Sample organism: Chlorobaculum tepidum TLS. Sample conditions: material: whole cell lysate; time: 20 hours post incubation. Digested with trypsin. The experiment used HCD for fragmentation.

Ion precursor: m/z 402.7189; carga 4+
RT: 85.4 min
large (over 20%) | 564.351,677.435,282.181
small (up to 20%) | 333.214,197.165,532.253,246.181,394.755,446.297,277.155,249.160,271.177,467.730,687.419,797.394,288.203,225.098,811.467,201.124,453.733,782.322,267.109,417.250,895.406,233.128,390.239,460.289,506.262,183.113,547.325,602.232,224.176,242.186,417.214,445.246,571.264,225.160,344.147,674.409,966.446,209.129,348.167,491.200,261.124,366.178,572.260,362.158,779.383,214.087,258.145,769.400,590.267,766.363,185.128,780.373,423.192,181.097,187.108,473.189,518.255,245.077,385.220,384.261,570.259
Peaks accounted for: 246.181 = y2+ +VK, 333.214 = y3+ +S, 446.297 = y4+ +L, 674.409 = y6+ +EV, 811.467 = y7+ +H, 282.181 = b3+ +PAL, 445.246 = b4+ +Y, 797.394 = b7+ +QSH, 467.730 = b8++ +H, 532.253 = b9++ +E, 779.383 = b7-H2O+, 780.373 = b7-NH3+, 417.250 = a4+, 769.400 = a7+, 344.147 = int. SHH-H2O, 348.167 = int. HEV-H2O, 362.158 = int. SHH, 366.178 = int. HEV, 491.200 = int. SHHE
Possible peptides:
* PALYQSHHEVLSVK, 0.99
Modified residues: none
Explained intensity: 26%
Bond coverage: 8 of 13
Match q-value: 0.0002
Protein: Diaminopimelate decarboxylase (lysA, Q8KCP2)
Position in protein: 318-331
Protein's organism: Chlorobaculum tepidum
Measured neutral mass: 1606.846 Da
Residues the ladder does not order: P1-L3, Q5-H7, V13-K14